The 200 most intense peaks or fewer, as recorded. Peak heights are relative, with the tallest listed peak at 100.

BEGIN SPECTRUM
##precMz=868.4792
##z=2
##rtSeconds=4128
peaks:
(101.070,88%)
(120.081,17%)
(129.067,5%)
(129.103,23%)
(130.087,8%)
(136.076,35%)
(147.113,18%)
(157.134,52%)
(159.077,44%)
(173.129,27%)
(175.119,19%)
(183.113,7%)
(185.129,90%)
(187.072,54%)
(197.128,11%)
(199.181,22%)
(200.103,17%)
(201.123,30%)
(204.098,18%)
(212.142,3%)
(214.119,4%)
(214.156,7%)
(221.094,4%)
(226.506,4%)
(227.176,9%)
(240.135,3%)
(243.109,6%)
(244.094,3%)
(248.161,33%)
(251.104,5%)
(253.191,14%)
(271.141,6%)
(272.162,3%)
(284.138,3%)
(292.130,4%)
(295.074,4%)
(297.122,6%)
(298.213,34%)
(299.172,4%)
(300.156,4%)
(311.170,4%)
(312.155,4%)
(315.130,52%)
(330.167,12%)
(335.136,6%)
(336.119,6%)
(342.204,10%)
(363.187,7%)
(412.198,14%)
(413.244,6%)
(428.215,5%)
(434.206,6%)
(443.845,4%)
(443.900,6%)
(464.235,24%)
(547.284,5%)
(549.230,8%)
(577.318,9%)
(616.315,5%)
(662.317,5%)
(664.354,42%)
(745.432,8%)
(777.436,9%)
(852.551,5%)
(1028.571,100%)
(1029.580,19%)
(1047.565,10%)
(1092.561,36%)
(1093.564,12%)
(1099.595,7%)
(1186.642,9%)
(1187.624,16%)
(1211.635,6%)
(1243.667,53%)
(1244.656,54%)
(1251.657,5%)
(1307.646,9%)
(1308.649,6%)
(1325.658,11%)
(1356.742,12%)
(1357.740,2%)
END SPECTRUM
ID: ALILDYGNVISLTDTK
Posterior probability: 99%
Mods: none
Formula: C78H130N18O26
Theoretical neutral mass: 1734.9404 Da
Intensity explained: 35%
Cleavages seen: 11 of 15
From protein: HAD hydrolase, family IA (HMPREF9195_01473, A0AA87NQE9)
Order taken from the database: A1-L2, D5-Y6, G7-V9
Identified fragments:
147.113: y1
248.161: y2
363.187: y3
464.235: y4
577.318: y5
664.354: y6
777.436: y7
1047.565: y10
1325.658: y12
185.129: b2
298.213: b3
129.103: y1-H2O
130.087: y1-NH3
1307.646: y12-H2O
1356.742: b13-NH3
157.134: a2
271.141: internal GNV
312.155: internal LTD-H2O
330.167: internal LTD
335.136: internal YGN
336.119: internal DYG
342.204: internal ILD
434.206: internal YGNV
136.076: imm Y
1308.649: y12-H2O iso1
1357.740: b13-NH3 iso1

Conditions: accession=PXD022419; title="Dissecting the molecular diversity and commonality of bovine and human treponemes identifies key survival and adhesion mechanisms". Peptides were produced with trypsin as the protease. Instrument of acquisition: Q Exactive.